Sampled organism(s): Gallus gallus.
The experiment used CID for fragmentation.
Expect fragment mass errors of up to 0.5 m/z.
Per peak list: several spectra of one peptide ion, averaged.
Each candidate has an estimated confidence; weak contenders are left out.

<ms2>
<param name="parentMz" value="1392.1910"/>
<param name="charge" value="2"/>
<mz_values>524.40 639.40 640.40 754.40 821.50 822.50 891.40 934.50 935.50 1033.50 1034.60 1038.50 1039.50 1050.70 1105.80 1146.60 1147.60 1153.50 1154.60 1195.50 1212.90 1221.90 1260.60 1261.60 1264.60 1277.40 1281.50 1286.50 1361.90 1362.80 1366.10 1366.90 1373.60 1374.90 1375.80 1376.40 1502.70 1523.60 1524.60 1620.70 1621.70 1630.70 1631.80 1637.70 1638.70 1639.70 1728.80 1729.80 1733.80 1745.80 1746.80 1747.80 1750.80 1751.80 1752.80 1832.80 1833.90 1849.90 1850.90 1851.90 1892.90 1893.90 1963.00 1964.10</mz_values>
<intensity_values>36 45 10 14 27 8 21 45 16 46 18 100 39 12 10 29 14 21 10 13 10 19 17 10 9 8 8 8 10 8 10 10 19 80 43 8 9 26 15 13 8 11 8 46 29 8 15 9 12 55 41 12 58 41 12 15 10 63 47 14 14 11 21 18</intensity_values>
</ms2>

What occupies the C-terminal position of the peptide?
Arginine, R.

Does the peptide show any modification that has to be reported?
The answer is no.

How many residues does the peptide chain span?
A total of 23 residues.

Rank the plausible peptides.
IVETLQHIVLNNQQDFHDDVSYR
Confidence: near certain, 99%
Runners-up: -

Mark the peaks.
y4: 524.40
y5: 639.40
y6: 754.40
y7: 891.40
y8: 1038.50
y9: 1153.50
y10: 1281.50
y12: 1523.60
y13: 1637.70
y14: 1750.80
y15: 1849.90
y16: 1963.00
y17++: 1050.70
y20++: 1221.90
y21++: 1286.50
b7: 821.50
b8: 934.50
b9: 1033.50
b10: 1146.60
b11: 1260.60
b12: 1374.90
b13: 1502.70
b14: 1630.70
b15: 1745.80
b16: 1892.90
y10-NH3: 1264.60
y13-NH3: 1620.70
y14-NH3: 1733.80
y15-NH3: 1832.80
b15-NH3: 1728.80
y5 isotope: 640.40
b7 isotope: 822.50
b8 isotope: 935.50
b9 isotope: 1034.60
y8 isotope: 1039.50
b10 isotope: 1147.60
y9 isotope: 1154.60
b11 isotope: 1261.60
b12 isotope: 1375.80
y12 isotope: 1524.60
y13-NH3 isotope: 1621.70
b14 isotope: 1631.80
y13 isotope: 1638.70
b15-NH3 isotope: 1729.80
b15 isotope: 1746.80
y14 isotope: 1751.80
y15-NH3 isotope: 1833.90
y15 isotope: 1850.90
b16 isotope: 1893.90
y16 isotope: 1964.10

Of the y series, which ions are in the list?
y4, y5, y6, y7, y8, y9, y10, y12, y13, y14, y15, y16, y17, y20 and y21.

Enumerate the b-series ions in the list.
b7, b8, b9, b10, b11, b12, b13, b14, b15 and b16.